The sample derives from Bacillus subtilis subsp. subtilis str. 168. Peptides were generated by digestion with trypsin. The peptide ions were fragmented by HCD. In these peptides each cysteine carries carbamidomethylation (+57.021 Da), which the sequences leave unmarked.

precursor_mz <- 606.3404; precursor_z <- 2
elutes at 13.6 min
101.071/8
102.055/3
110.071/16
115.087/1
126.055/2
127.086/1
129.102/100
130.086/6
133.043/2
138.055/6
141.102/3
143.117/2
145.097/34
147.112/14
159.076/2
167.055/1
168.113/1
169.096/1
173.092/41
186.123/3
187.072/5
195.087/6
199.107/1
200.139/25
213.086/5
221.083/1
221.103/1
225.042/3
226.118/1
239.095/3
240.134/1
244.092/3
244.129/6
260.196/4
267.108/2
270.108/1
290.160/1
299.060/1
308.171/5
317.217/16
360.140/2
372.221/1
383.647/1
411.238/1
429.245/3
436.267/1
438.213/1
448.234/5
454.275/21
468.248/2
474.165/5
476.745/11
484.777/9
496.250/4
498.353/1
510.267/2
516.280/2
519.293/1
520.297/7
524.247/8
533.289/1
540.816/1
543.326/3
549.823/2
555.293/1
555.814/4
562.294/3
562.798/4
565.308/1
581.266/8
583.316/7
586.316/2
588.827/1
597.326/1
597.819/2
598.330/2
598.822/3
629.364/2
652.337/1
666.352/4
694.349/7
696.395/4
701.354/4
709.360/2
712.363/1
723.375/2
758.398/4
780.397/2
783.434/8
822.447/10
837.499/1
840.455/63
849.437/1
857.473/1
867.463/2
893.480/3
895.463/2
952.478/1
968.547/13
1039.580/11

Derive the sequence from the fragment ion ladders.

With a charge of 2+, the precursor at m/z 606.3404 amounts to 1210.666 Da as a neutral molecule.

The y-ion series, read from the C-terminus, with a start of 19.018 (water plus a proton):
y1 147.112: +128.094 = K
y2 260.196: +113.084 = L/I
y3 317.217: +57.021 = G
y4 454.275: +137.058 = H
y5 583.316: +129.041 = E
y6 696.395: +113.079 = L/I
y7 783.434: +87.039 = S
y8 840.455: +57.021 = G
y9 968.547: +128.092 = K
y10 1039.580: +71.033 = A
Taking the last y ion from MH+ leaves 172.09 = a mass that would fit A + T

Take a proton (1.007) as the start and read the b series from the N-terminus:
b2 173.092: +172.085 = a mass that would fit A + T
b3 244.129: +71.037 = A
b4 372.221: +128.092 = K
b5 429.245: +57.024 = G
b6 516.280: +87.035 = S
b7 629.364: +113.084 = L/I
b8 758.398: +129.034 = E
b9 895.463: +137.065 = H
b10 952.478: +57.015 = G
Delta (MH+ - H2O - last b): 241.18 = a mass that would fit K + L/I

Combined: {172.085}AKGSLEHGLK. These steps give only the mass of each gap. L stands for leucine or isoleucine, which have the same mass.

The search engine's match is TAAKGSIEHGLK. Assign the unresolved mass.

172.085 Da is TA, whose residues add up to 172.085.
Calculated mass 1210.667 Da; observed 1210.666 Da.

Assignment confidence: almost certain
Fragment annotation: y1-H2O = 129.102, y8 = 840.455, b2 = 173.092, a2 = 145.097, internal-AK = 200.139, y4 = 454.275, y3 = 317.217, imm. H = 110.071, y1 = 147.112, y9 = 968.547, y10 = 1039.580, b10(2+) = 476.745, y8-H2O = 822.447, y9(2+) = 484.777, y7 = 783.434, y10(2+) = 520.297, y5 = 583.316, y1-NH3 = 130.086, b3 = 244.129, internal-HG = 195.087, b9(2+) = 448.234, internal-HGL = 308.171, b8 = 758.398, y2 = 260.196, y6 = 696.395, y11(2+) = 555.814, imm. E = 102.055, internal-KG = 186.123, b5 = 429.245, b6 = 516.280, b9 = 895.463, b7 = 629.364, a9 = 867.463, internal-EH = 267.108, precursor-NH3(2+) = 597.819, y5-H2O = 565.308, b5-H2O = 411.238, b4 = 372.221, b11(2+) = 533.289, b3-H2O = 226.118, b10 = 952.478, y4-H2O = 436.267